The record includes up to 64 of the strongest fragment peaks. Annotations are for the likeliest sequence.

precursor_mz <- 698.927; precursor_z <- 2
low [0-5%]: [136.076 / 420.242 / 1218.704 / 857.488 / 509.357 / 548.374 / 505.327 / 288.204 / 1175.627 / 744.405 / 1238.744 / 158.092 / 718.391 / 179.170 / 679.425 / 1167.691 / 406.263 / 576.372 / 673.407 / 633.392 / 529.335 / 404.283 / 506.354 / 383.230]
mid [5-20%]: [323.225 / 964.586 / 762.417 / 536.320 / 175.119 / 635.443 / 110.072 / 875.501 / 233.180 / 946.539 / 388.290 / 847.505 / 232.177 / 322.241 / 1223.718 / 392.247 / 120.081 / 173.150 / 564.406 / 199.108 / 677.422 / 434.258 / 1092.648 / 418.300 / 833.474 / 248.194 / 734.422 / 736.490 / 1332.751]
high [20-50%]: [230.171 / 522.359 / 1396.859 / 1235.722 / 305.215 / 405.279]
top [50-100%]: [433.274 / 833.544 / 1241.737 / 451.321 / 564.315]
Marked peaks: 199.11 = int(PT), 305.22 = tag ion, 383.23 = int(PTIA), 405.28 = a1, 433.27 = b1, 451.32 = y1, 505.33 = y2-NH3, 522.36 = y2, 536.32 = a2, 564.32 = b2, 635.44 = y3, 734.42 = a4, 736.49 = y4, 744.41 = b4-H2O, 762.42 = b4, 833.54 = y5, 847.51 = a5, 857.49 = b5-H2O, 875.50 = b5, 946.54 = b6, 964.59 = y6, 1396.86 = parent
Interpretation: [+304.2071]-QMPTIAK[+304.2071]
Conf.: 99%
Explained intensity: 59% | Cleavages seen: 6 of 6 | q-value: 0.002 | Protein: Ryanodine receptor 2 (RYR2, Q92736) | Position in protein: 2441-2447 | Organism: Homo sapiens | Observed mass: 1395.839 Da | Termini: one end was not made by the enzyme

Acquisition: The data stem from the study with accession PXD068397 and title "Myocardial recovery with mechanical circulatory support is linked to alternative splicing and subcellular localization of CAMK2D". The biological material was derived from Homo sapiens. Cleavage enzyme: trypsin. The experiment used Q Exactive HF-X as its mass spectrometer. Processing: isotope clusters collapsed and converted to charge 1; other peaks left as measured.